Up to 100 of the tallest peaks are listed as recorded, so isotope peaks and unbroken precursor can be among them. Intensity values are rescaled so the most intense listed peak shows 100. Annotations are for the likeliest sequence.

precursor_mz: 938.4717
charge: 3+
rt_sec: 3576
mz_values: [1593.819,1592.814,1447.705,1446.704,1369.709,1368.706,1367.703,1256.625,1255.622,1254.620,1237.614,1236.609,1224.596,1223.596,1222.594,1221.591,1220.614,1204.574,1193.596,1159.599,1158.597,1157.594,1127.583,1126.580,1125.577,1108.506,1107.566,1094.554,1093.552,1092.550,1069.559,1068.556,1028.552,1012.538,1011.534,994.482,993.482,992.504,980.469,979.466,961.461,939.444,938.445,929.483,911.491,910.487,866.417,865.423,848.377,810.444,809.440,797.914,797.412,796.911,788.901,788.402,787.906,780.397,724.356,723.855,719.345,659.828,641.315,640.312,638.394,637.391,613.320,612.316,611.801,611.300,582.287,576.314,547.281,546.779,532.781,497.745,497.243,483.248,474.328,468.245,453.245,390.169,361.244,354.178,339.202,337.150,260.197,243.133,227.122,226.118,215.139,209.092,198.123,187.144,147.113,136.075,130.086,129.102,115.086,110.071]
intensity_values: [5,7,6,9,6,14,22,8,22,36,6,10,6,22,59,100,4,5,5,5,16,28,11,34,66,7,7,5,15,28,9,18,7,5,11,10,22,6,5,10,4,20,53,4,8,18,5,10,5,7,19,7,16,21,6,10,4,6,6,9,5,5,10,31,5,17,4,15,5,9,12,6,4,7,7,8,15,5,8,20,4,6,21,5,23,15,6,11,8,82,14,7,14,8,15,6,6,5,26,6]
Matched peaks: imm(H) = 110.071, y1-H2O = 129.102, y1-NH3 = 130.086, imm(Y) = 136.075, y1 = 147.113, int. PQ-CO = 198.123, a2 = 215.139, int. PQ = 226.118, int. PQ isotope = 227.122, b2 = 243.133, y2 = 260.197, int. PQL = 339.202, int. PQQ = 354.178, y3 = 361.244, b3 = 390.169, int. PQQV = 453.245, int. EPQL = 468.245, y4 = 474.328, b8 2+ = 497.243, b8 2+ isotope = 497.745, b9 2+ = 546.779, b9 2+ isotope = 547.281, b5-CH4SO = 576.314, int. PQQVE = 582.287, b10 2+ = 611.300, b10 2+ isotope = 611.801, a5 = 612.316, a5 isotope = 613.320, y5 = 637.391, y5 isotope = 638.394, b5 = 640.312, b5 isotope = 641.315, b11 2+ = 659.828, b12 2+ = 723.855, b12 2+ isotope = 724.356, b13 2+ = 780.397, y15-H2O 2+ = 787.906, y15-NH3 2+ = 788.402, y15-NH3 2+ isotope = 788.901, y15 2+ = 796.911, y15 2+ isotope = 797.412, y15 2+ 2nd isotope = 797.914, y7 = 809.440, y7 isotope = 810.444, b7 = 865.423, y8 = 910.487, y8 isotope = 911.491, b8-CH4SO = 929.483, b8 = 993.482, b8 isotope = 994.482, y9 = 1011.534, y9 isotope = 1012.538, b9-CH4SO = 1028.552, y10 = 1068.556, y10 isotope = 1069.559, b9 = 1092.550, b9 isotope = 1093.552, b9 2nd isotope = 1094.554, y11-H2O = 1107.566, y11 = 1125.577, y11 isotope = 1126.580, y11 2nd isotope = 1127.583, b10-CH4SO = 1157.594, b10-CH4SO isotope = 1158.597, b10-CH4SO 2nd isotope = 1159.599, a10 = 1193.596, b10-NH3 = 1204.574, b10 = 1221.591, b10 isotope = 1222.594, b10 2nd isotope = 1223.596, b10 3rd isotope = 1224.596, y12-H2O = 1236.609, y12-H2O isotope = 1237.614, y12 = 1254.620, y12 isotope = 1255.622, y12 2nd isotope = 1256.625, y13 = 1367.703, y13 isotope = 1368.706, y13 2nd isotope = 1369.709, b12 = 1446.704, b12 isotope = 1447.705, y15 = 1592.814, y15 isotope = 1593.819
Proposed peptide: IEM[Oxidation]LHPQQVEPQLEGGTTGDYITIK
Estimated probability: 0.99
Runners-up: none close
Modified residues: oxidation on M3
Mass error: -0.7 ppm
Bonds covered: 20 of 24
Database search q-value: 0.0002
Neutral mass: 2812.393 Da
Order not shown by the fragments: I1-E2, L4-H5, P6-Q7, G19-D20

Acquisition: The digestion used trypsin. Tandem mass spectra were obtained on Orbitrap Exploris 480 by means of HCD fragmentation.